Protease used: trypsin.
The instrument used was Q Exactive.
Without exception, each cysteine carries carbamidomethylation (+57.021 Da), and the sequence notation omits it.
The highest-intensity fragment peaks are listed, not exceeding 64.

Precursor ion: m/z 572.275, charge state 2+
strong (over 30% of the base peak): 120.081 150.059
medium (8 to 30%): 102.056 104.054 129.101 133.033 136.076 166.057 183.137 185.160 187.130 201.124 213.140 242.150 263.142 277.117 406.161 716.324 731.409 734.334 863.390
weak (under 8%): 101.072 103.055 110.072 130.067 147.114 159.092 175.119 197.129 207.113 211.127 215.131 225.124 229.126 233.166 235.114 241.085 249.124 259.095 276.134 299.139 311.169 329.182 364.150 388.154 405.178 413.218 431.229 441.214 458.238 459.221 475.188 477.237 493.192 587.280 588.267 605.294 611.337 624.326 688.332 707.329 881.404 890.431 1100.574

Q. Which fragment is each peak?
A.
150.059	y1
263.142	y2
242.150	b2
329.182	b3
605.294	b5
734.334	b6
881.404	b7
225.124	b2-NH3
311.169	b3-H2O
458.238	b4-H2O
459.221	b4-NH3
587.280	b5-H2O
588.267	b5-NH3
716.324	b6-H2O
863.390	b7-H2O
101.072	a1
201.124	int LS
249.124	int FE-CO
259.095	int EE
277.117	int FE
364.150	int SFE
406.161	int FEE
477.237	int LSFE
493.192	int SFEE
102.056	E immonium
104.054	M immonium
120.081	F immonium

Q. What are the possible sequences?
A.
1. QLSFEEFIM - high

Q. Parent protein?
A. Protein S100-A9 (S100A9, P06702), residues 73 to 81.

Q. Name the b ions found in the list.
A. b2, b3, b5, b6 and b7.

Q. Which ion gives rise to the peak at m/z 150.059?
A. m/z: 150.059 | Ion: y1 | Description: the last residue (M), charge 1+